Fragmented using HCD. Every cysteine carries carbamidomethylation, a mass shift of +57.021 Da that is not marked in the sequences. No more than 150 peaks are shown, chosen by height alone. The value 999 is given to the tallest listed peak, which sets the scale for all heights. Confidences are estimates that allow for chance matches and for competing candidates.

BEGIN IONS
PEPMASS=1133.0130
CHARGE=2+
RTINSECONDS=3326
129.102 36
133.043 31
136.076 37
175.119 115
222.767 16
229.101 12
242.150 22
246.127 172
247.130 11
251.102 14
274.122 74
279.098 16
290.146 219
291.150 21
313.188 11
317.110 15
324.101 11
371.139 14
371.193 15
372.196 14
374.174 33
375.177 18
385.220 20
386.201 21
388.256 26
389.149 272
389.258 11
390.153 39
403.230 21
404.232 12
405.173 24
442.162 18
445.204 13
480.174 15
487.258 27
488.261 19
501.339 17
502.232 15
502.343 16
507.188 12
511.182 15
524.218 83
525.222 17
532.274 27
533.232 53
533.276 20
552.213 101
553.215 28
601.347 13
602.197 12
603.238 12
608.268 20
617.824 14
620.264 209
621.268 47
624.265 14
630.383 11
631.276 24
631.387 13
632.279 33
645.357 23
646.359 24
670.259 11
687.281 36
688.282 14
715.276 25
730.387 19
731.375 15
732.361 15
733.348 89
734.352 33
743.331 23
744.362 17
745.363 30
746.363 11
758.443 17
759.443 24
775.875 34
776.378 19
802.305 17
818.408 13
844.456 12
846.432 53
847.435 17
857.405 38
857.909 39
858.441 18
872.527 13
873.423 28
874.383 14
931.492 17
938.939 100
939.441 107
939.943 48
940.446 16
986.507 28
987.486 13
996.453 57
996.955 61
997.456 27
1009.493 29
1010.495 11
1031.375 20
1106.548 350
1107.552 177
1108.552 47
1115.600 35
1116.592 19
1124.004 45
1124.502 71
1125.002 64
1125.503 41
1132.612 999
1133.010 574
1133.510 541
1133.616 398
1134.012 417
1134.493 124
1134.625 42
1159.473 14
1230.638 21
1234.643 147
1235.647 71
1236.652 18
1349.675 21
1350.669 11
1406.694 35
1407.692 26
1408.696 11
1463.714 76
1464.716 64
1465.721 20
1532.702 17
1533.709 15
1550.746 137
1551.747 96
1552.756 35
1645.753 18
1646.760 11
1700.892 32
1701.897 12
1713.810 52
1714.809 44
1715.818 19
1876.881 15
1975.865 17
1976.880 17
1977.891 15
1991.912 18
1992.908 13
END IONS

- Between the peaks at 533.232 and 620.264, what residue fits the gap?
  Measured gap 87.032 versus residue mass 87.032: a match to serine (S).

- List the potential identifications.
  CIDYYSGGDKPYLISGADDR - high

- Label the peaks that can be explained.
  133.04 = a1; 136.08 = imm. Y; 175.12 = y1; 246.13 = a2; 247.13 = a2 isotope; 251.10 = int(YS); 274.12 = b2; 279.10 = int(DY); 290.15 = y2; 291.15 = y2 isotope; 317.11 = int(SGGD); 371.14 = b3-H2O; 389.15 = b3; 390.15 = b3 isotope; 405.17 = y3; 442.16 = int(DYY); 524.22 = a4; 525.22 = a4 isotope; 533.23 = y5; 552.21 = b4; 553.22 = b4 isotope; 603.24 = y6-NH3; 617.82 = y11++; 620.26 = y6; 621.27 = y6 isotope; 687.28 = a5; 688.28 = a5 isotope; 715.28 = b5; 732.36 = y14++; 733.35 = y7; 734.35 = y7 isotope; 775.88 = y15++; 776.38 = y15++ isotope; 802.31 = b6; 846.43 = y8; 847.44 = y8 isotope; 857.41 = y16++; 857.91 = y16++ isotope; 938.94 = y17++; 939.44 = y17++ isotope; 939.94 = y17++ 2nd isotope; 940.45 = y17++ 3rd isotope; 996.45 = y18++; 996.96 = y18++ isotope; 997.46 = y18++ 2nd isotope; 1009.49 = y9; 1010.50 = y9 isotope; 1031.38 = b9; 1106.55 = y10; 1107.55 = y10 isotope; 1108.55 = y10 2nd isotope; 1124.00 = precursor-H2O++; 1124.50 = precursor-NH3++; 1125.00 = precursor-NH3++ isotope; 1125.50 = precursor-NH3++ 2nd isotope; 1133.01 = precursor++; 1133.51 = precursor++ isotope; 1134.01 = precursor++ 2nd isotope; 1159.47 = b10; 1234.64 = y11; 1235.65 = y11 isotope; 1236.65 = y11 2nd isotope; 1349.68 = y12; 1350.67 = y12 isotope; 1406.69 = y13; 1407.69 = y13 isotope; 1408.70 = y13 2nd isotope; 1463.71 = y14; 1464.72 = y14 isotope; 1465.72 = y14 2nd isotope; 1550.75 = y15; 1551.75 = y15 isotope; 1552.76 = y15 2nd isotope; 1645.75 = b14; 1646.76 = b14 isotope; 1713.81 = y16; 1714.81 = y16 isotope; 1715.82 = y16 2nd isotope; 1876.88 = y17; 1975.87 = b18; 1976.88 = b18 isotope; 1977.89 = b18 2nd isotope; 1991.91 = y18; 1992.91 = y18 isotope

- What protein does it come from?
  Coatomer subunit beta' (COPB2, P35606), residues 190 to 209.

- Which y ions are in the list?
  y1, y2, y3, y5, y6, y7, y8, y9, y10, y11, y12, y13, y14, y15, y16, y17 and y18.

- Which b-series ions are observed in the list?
  b2, b3, b4, b5, b6, b9, b10, b14 and b18.

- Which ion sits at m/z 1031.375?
  At m/z 1031.375 the ion is b9, which denotes the first 9 residues (CIDYYSGGD), charge 1+.